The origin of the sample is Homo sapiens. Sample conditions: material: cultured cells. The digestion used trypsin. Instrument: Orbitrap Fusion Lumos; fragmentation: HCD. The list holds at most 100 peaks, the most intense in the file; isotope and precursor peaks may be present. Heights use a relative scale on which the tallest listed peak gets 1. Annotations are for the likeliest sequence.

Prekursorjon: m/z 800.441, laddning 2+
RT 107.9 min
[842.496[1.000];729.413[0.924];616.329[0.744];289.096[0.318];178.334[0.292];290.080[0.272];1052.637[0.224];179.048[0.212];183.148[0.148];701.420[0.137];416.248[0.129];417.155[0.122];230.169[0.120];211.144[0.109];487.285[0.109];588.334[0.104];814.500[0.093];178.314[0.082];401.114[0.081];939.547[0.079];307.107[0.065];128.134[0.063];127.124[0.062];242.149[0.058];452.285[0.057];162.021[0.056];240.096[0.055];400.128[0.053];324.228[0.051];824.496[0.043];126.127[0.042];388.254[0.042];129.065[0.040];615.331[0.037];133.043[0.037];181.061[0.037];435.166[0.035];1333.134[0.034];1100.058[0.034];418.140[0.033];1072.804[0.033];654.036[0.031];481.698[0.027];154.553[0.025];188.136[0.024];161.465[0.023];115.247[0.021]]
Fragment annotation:
y1 179.048
y2 307.107
y3 435.166
b1 416.248
b2 487.285
b3 616.329
b4 729.413
b5 842.496
b6 939.547
b7 1052.637
y2-H2O 289.096
y2-NH3 290.080
y3-H2O 417.155
y3-NH3 418.140
b5-H2O 824.496
a1 388.254
a3 588.334
a4 701.420
a5 814.500
int LP-CO 183.148
int LP 211.144
int LQ 242.149
int LLP 324.228
int PLLQ 452.285
C(cam) immonium 133.043
cleaved tag 230.169
reporter ion 126.127
reporter ion 127.124
reporter ion 128.134
Peptide: (+229.16)-WAELLPLLQQC(+57.02) (high)
PTMs: a TMT 6/10/11-plex tag on the N-terminus and carbamidomethylation on C11; Chemical formula: C71[13C]4H119N16[15N]O19S; Theoretical neutral mass: 1598.8693 Da; Explained intensity: 85%; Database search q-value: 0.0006; Protein match: Ribonuclease inhibitor (RNH1, P13489); Residues: 20-30; Taxon: Homo sapiens